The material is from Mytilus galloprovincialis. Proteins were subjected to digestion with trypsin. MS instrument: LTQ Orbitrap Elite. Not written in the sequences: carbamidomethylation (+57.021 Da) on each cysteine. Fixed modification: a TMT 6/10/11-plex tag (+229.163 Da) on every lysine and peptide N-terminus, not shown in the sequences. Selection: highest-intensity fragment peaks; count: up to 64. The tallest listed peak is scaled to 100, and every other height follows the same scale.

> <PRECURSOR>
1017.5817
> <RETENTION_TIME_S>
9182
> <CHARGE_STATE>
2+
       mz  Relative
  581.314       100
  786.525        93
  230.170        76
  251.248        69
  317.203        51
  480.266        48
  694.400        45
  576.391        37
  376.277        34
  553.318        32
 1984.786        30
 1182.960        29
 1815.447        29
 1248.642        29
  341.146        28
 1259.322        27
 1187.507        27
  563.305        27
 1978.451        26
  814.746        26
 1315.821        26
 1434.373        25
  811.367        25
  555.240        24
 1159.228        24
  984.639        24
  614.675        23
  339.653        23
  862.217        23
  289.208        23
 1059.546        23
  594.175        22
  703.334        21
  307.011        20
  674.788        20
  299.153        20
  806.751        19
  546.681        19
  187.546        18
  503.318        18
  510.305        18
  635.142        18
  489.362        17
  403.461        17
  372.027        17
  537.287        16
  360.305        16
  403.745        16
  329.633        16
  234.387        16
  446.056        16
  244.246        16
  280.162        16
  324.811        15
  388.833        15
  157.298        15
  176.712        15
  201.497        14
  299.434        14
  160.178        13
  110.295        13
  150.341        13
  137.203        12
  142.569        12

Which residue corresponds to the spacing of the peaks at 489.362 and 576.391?
Taking the difference yields 87.029, in agreement with serine (S), residue mass 87.032.

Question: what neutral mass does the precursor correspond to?
First m/z − 1.00728, then × 2: 2033.149 Da.

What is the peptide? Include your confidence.
SYTLPQDVDPLSLK
Chance of being right: 0.99

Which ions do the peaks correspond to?
* 230.170 = tag ion
* 289.208 = a1
* 317.203 = b1
* 341.146 = internal-PQD
* 376.277 = y1
* 480.266 = b2
* 489.362 = y2
* 553.318 = a3
* 555.240 = internal-PQDVD
* 563.305 = b3-H2O
* 576.391 = y3
* 581.314 = b3
* 694.400 = b4
* 786.525 = y5
* 1248.642 = b9

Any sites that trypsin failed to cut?
It has none.